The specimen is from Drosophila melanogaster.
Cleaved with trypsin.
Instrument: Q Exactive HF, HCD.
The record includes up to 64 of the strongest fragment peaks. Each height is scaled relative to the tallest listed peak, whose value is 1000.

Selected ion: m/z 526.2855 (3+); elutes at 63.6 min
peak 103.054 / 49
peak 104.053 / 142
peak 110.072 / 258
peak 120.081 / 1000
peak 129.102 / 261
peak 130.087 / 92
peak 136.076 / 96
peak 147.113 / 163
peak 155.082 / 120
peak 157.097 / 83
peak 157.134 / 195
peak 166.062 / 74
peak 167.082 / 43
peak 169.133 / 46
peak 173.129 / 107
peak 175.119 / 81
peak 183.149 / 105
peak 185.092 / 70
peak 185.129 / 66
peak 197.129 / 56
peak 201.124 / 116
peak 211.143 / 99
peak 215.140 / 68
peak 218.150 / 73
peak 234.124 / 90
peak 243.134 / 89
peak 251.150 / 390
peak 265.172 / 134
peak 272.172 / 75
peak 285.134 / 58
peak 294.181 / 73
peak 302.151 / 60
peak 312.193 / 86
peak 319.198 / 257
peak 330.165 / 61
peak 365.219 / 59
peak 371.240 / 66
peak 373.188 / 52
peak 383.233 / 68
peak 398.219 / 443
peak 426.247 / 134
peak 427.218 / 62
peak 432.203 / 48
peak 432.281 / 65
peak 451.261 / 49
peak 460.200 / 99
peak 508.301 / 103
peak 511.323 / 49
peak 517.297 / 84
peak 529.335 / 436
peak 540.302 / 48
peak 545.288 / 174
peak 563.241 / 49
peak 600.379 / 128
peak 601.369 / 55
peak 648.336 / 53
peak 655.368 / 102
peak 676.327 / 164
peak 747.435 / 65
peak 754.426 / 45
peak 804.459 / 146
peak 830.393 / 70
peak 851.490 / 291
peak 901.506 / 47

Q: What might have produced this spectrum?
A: LHFFMPGFAPLTAK
Assignment confidence: 0.99

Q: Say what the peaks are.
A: Imm-M 104.053, Imm-H 110.072, Imm-F 120.081, y_1-H2O 129.102, y_1-NH3 130.087, y_1 147.113, int PG 155.082, int PL-CO 183.149, int LT-H2O 197.129, y_2-NH3 201.124, int PL 211.143, int LT 215.140, y_2 218.150, b_2 251.150, y_5 2+ 265.172, int HF 285.134, int PLT-H2O 294.181, int PGF 302.151, int PLT 312.193, y_3 319.198, y_7-H2O 2+ 365.219, int PGFA 373.188, b_3 398.219, int HFF 432.203, y_4 432.281, y_9 2+ 451.261, y_5-H2O 511.323, y_5 529.335, b_4 545.288, int HFFM 563.241, a_5 648.336, b_5 676.327, y_7 747.435, y_8 804.459, b_7 830.393, y_9 901.506

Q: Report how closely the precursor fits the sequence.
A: The calculated m/z is 526.2830, so the error is +4.7 ppm.